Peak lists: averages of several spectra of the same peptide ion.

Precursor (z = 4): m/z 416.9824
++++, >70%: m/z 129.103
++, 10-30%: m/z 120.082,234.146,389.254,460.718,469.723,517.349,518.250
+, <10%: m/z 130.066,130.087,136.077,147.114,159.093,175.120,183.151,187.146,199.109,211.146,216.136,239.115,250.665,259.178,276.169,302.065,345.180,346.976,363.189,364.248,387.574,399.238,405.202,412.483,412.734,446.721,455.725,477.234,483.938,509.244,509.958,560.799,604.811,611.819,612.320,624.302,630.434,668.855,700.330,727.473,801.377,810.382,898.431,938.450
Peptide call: HTLERDGEPIKLTR - 99%
Modifications: none; Formula: C71H121N23O23; Intensity explained: 44%; Protein: TorCAD operon transcriptional regulatory protein TorR (torR, P38684); Organism: Escherichia coli
Peak annotations: y1 175.120 | internal PI-28 183.151 | internal PI 211.146 | b2 239.115 | y4-17^2 250.665 | y4^2 259.178 | y2 276.169 | y6^2 364.248 | y3 389.254 | internal LER 399.238 | b7^2 405.202 | prec-18^4 412.483 | prec-17^4 412.734 | b8-18^2 460.718 | b8^2 469.723 | b9-18^2 509.244 | y13^3 509.958 | y4 517.349 | b9^2 518.250 | y5 630.434

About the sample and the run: The sample was obtained from Escherichia coli. Fragmentation: HCD.